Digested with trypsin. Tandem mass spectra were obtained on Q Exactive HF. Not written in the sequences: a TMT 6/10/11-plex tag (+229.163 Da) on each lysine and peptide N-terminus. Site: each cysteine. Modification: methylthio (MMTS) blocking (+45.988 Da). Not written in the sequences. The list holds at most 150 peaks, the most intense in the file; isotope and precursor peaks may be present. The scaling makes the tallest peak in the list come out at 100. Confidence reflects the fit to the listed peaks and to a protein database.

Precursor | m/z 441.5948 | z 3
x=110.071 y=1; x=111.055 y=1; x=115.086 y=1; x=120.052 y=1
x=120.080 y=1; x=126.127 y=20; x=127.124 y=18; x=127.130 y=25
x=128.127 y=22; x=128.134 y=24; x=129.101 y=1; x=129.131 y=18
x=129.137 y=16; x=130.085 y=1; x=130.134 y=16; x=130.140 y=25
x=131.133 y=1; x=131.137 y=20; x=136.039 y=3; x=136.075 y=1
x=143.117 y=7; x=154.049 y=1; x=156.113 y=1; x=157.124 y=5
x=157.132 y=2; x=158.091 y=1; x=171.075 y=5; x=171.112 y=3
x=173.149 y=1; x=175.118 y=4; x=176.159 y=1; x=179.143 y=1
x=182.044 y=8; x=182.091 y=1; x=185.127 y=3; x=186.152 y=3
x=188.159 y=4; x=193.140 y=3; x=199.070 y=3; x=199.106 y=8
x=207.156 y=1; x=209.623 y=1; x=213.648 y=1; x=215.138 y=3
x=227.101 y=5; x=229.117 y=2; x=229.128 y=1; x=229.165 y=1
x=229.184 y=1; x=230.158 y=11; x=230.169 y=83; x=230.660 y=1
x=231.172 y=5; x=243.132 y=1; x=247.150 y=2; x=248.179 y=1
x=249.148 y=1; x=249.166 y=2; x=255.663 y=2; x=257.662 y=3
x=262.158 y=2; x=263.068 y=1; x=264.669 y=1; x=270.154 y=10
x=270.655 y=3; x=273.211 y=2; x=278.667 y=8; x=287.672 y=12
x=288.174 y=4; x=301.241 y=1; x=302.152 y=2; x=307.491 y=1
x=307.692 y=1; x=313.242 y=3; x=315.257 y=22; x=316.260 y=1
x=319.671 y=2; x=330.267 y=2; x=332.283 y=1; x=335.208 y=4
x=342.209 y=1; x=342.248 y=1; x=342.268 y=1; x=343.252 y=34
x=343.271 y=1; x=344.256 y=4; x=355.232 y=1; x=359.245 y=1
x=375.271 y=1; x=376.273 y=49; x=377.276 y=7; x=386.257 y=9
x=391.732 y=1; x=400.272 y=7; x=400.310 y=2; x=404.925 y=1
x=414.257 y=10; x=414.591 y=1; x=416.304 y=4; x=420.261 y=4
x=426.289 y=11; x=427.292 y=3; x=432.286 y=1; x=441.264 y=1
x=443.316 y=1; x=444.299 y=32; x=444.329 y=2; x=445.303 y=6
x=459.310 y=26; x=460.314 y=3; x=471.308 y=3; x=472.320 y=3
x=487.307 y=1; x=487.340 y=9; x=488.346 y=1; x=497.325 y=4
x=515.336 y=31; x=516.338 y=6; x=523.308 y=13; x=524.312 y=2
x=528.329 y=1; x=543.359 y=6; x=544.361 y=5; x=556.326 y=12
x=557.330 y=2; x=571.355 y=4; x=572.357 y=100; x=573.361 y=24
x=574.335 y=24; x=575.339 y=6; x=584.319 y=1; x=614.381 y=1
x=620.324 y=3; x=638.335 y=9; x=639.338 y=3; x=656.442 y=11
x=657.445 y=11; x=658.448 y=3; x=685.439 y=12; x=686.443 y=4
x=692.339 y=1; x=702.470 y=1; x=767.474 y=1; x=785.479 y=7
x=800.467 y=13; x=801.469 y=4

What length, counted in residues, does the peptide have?
Number of residues: 8.

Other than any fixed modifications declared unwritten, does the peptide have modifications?
Yes, it bears oxidation on M7.

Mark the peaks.
572.357 -> b4 | 230.169 -> whole tag | 376.273 -> y1 | 343.252 -> b1 | 444.299 -> b2 | 515.336 -> b3 | 459.310 -> y2-CH4SO | 127.130 -> tag reporter | 130.140 -> tag reporter | 128.134 -> tag reporter | 574.335 -> y3-CH4SO | 573.361 -> b4 13C | 315.257 -> a1 | 128.127 -> tag reporter | 126.127 -> tag reporter | 131.137 -> tag reporter | 129.131 -> tag reporter | 127.124 -> tag reporter | 130.134 -> tag reporter | 129.137 -> tag reporter | 800.467 -> b6 | 523.308 -> y2 | 287.672 -> y3-CH4SO²⁺ | 685.439 -> b5 | 657.445 -> a5 | 230.158 -> y2-CH4SO²⁺ | 426.289 -> b2-H2O | 270.154 -> y5³⁺ | 638.335 -> y3 | 487.340 -> a3 | 377.276 -> y1 13C | 143.117 -> GL-CO internal | 516.338 -> b3 13C | 445.303 -> b2 13C | 575.339 -> y3-CH4SO 13C | 231.172 -> whole tag 13C | 544.361 -> a4 | 420.261 -> precursor-CH4SO³⁺ | 801.469 -> b6 13C | 344.256 -> b1 13C | 497.325 -> b3-H2O | 416.304 -> a2 | 288.174 -> y3-CH4SO²⁺ 13C | 686.443 -> b5 13C | 658.448 -> a5 13C | 620.324 -> y3-H2O | 639.338 -> y3 13C | 460.314 -> y2-CH4SO 13C | 171.112 -> GL internal | 427.292 -> b2-H2O 13C | 229.117 -> LD internal | 524.312 -> y2 13C | 262.158 -> y2²⁺ | 319.671 -> y3²⁺ | 263.068 -> DM[+15.9949] internal | 488.346 -> a3 13C | 131.133 -> tag reporter | 316.260 -> a1 13C | 359.245 -> y1-NH3 | 230.660 -> y2-CH4SO²⁺ 13C

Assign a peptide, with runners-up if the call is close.
ITAGLDM[+15.9949]K (confidence 99%)